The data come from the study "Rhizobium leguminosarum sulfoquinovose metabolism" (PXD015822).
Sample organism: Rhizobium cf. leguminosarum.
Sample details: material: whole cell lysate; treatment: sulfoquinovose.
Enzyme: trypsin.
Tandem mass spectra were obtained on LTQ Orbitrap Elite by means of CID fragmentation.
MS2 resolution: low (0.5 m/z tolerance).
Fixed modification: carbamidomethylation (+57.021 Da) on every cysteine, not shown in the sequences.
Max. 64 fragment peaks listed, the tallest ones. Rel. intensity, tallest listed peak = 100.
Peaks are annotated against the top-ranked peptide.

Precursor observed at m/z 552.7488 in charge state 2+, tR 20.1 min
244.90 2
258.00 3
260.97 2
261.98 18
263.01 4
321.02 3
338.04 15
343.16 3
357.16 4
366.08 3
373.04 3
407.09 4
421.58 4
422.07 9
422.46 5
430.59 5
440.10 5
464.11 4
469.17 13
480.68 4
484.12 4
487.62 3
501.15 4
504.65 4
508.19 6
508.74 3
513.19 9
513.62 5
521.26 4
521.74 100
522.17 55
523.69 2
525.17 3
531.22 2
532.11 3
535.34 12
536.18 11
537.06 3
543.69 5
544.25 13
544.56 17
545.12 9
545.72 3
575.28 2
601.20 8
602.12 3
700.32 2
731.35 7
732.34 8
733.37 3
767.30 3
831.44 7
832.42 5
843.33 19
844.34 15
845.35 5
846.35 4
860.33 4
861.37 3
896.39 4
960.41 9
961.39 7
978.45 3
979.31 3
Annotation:
  261.98 y2
  373.04 b3
  464.11 y4
  544.56 p-NH3++
  601.20 y5
  602.12 y5 isotope
  732.34 y6
  733.37 y6 isotope
  843.33 b7
  860.33 y7
  861.37 y7 isotope
Peptide candidates:
1. MLQMHSN[+0.9840]SR: 0.95
Calculated monoisotopic mass: 1103.4852 Da
Precursor error: -1.9 ppm
Intensity explained: 17%